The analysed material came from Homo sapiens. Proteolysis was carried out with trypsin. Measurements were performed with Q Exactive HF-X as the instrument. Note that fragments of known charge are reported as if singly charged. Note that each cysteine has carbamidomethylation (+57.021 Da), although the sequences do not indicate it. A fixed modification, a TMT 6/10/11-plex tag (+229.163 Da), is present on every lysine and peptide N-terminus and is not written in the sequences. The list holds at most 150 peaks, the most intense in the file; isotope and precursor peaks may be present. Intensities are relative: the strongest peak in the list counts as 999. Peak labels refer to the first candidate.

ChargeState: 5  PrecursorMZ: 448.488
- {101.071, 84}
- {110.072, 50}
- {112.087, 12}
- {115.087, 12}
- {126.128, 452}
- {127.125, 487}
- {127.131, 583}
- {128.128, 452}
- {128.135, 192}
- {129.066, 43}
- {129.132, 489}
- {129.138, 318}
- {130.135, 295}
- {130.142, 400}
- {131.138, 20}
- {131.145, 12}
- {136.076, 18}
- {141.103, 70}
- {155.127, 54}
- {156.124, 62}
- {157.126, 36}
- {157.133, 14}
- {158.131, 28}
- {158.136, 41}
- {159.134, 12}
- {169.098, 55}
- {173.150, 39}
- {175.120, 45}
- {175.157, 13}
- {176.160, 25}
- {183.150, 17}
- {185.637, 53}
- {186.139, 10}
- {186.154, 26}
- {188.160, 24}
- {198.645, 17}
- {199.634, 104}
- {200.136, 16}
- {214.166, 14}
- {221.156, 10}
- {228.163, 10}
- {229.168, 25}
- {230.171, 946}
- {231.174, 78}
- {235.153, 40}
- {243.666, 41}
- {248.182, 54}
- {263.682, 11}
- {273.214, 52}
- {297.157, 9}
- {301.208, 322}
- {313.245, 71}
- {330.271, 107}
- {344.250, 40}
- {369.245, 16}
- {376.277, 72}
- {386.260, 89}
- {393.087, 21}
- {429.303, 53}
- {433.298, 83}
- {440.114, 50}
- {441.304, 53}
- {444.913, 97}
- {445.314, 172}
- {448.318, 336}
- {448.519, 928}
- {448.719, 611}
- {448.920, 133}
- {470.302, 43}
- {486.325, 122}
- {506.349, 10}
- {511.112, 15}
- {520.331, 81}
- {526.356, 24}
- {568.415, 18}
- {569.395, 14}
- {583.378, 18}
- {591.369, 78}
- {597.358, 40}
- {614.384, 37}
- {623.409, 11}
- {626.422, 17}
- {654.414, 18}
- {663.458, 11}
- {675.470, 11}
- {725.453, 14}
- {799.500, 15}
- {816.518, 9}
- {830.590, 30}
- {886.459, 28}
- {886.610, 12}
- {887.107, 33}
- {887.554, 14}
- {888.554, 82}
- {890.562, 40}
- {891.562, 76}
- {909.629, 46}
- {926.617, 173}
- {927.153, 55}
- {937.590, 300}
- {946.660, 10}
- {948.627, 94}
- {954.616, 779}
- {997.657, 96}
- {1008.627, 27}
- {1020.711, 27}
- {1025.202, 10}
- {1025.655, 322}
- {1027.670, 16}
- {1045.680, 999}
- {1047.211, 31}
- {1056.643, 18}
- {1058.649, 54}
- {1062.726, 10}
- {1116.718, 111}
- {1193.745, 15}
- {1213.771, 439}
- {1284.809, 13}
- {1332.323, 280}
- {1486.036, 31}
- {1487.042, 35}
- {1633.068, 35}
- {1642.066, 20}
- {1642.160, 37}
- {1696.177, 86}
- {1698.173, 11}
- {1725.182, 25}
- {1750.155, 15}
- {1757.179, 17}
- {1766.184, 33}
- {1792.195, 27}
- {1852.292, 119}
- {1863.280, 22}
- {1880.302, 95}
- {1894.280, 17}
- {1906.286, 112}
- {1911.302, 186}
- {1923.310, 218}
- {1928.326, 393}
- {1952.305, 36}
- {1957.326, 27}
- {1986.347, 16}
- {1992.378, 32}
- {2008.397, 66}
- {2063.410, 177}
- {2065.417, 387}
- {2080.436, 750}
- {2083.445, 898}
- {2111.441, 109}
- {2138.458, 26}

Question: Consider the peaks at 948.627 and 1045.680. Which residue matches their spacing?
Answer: The interval measures 97.053 and matches proline (P), residue mass 97.053.

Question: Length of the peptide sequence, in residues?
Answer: It contains 14 residues.

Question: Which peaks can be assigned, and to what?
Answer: 376.277: y1, 433.298: y2, 520.331: y3, 591.369: y4, 948.627: y5, 1045.680: y6, 1116.718: y7, 1213.771: y8, 1284.809: y9, 1642.066: y10, 301.208: b1, 597.358: b4, 954.616: b5, 1025.655: b6, 1193.745: b8, 1027.670: y6-18, 937.590: b5-17, 1008.627: b6-17, 273.214: a1, 441.304: a3, 926.617: a5, 997.657: a6, 297.157: int PAQ, 526.356: int KAP, 623.409: int PAPK, 654.414: int PAQK, 725.453: int PAQKA, 101.071: imm. Q, 230.171: intact tag, 126.128: reporter ion, 127.125: reporter ion, 127.131: reporter ion, 128.128: reporter ion, 128.135: reporter ion, 129.132: reporter ion, 129.138: reporter ion, 130.135: reporter ion, 130.142: reporter ion, 131.138: reporter ion, 131.145: reporter ion, 231.174: intact tag iso1

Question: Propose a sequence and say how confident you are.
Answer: APAQKAPAPKASGK 99%

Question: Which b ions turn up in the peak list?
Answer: b1, b4, b5, b6 and b8.

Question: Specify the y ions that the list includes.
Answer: y1, y2, y3, y4, y5, y6, y7, y8, y9 and y10.

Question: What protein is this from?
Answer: Large ribosomal subunit protein eL14 (RPL14, P50914), residues 200 to 213.